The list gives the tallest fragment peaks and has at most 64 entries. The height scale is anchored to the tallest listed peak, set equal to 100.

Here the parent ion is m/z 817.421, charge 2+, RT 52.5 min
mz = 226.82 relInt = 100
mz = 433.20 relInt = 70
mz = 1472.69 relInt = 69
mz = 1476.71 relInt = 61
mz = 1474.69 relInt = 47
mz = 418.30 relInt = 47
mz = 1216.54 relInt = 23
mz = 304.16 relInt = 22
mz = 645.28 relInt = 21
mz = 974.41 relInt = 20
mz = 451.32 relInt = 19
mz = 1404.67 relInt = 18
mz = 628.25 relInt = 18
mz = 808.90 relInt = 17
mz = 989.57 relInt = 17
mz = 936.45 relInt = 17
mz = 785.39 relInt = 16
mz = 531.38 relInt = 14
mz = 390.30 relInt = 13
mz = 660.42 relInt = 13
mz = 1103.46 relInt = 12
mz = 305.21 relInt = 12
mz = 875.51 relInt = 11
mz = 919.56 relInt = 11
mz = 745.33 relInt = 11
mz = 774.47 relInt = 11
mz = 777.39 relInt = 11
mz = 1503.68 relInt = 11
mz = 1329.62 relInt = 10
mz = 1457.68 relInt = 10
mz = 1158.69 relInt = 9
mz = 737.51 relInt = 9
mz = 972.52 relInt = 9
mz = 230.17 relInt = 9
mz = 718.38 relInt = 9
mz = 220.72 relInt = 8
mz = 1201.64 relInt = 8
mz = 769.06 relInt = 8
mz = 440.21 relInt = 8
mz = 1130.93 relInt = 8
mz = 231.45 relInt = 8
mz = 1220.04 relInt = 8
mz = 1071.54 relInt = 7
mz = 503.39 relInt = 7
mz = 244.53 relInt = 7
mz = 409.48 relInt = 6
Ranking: {"[+304.2071]-LLENTNPDEER": "high, 99%"}
Elemental formula: C62[13C]7H113N17[15N]2O26 | Monoisotopic mass: 1632.8280 Da | Intensity explained: 41% | Bonds covered: 8 of 10 | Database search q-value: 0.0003 | Protein match: Cyclic nucleotide-binding domain-containing protein (Bd2098, Q6MLB6) | Position in protein: 115-125 | Species: Bdellovibrio bacteriovorus
Peaks accounted for:
mz = 226.82 relInt = 100 id = ?
mz = 433.20 relInt = 70 id = y3
mz = 1472.69 relInt = 69 id = ?
mz = 1476.71 relInt = 61 id = ?
mz = 1474.69 relInt = 47 id = ?
mz = 418.30 relInt = 47 id = b1
mz = 1216.54 relInt = 23 id = y10
mz = 304.16 relInt = 22 id = y2
mz = 645.28 relInt = 21 id = y5
mz = 974.41 relInt = 20 id = y8
mz = 451.32 relInt = 19 id = ?
mz = 1404.67 relInt = 18 id = ?
mz = 628.25 relInt = 18 id = y5-NH3
mz = 808.90 relInt = 17 id = p-NH3²⁺
mz = 989.57 relInt = 17 id = b6
mz = 936.45 relInt = 17 id = ?
mz = 785.39 relInt = 16 id = ?
mz = 531.38 relInt = 14 id = b2
mz = 390.30 relInt = 13 id = a1
mz = 660.42 relInt = 13 id = b3
mz = 1103.46 relInt = 12 id = y9
mz = 305.21 relInt = 12 id = intact tag
mz = 875.51 relInt = 11 id = b5
mz = 919.56 relInt = 11 id = ?
mz = 745.33 relInt = 11 id = ?
mz = 774.47 relInt = 11 id = b4
mz = 777.39 relInt = 11 id = ?
mz = 1503.68 relInt = 11 id = ?
mz = 1329.62 relInt = 10 id = ?
mz = 1457.68 relInt = 10 id = ?
mz = 1158.69 relInt = 9 id = ?
mz = 737.51 relInt = 9 id = ?
mz = 972.52 relInt = 9 id = b6-NH3
mz = 230.17 relInt = 9 id = ?
mz = 718.38 relInt = 9 id = ?
mz = 220.72 relInt = 8 id = ?
mz = 1201.64 relInt = 8 id = b8
mz = 769.06 relInt = 8 id = ?
mz = 440.21 relInt = 8 id = ?
mz = 1130.93 relInt = 8 id = ?
mz = 231.45 relInt = 8 id = ?
mz = 1220.04 relInt = 8 id = ?
mz = 1071.54 relInt = 7 id = ?
mz = 503.39 relInt = 7 id = a2
mz = 244.53 relInt = 7 id = ?
mz = 409.48 relInt = 6 id = ?

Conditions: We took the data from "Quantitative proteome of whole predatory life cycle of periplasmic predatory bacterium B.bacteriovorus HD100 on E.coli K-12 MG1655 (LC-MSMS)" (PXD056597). Sampled organism(s): Bdellovibrio bacteriovorus HD100. Experimental condition: strain: HD100 and K-12 MG1655; material: cell pellet; genotype: wild type; medium: Ca/HEPES buffer. Proteins were cut into peptides with trypsin. Instrument: Orbitrap Fusion Lumos.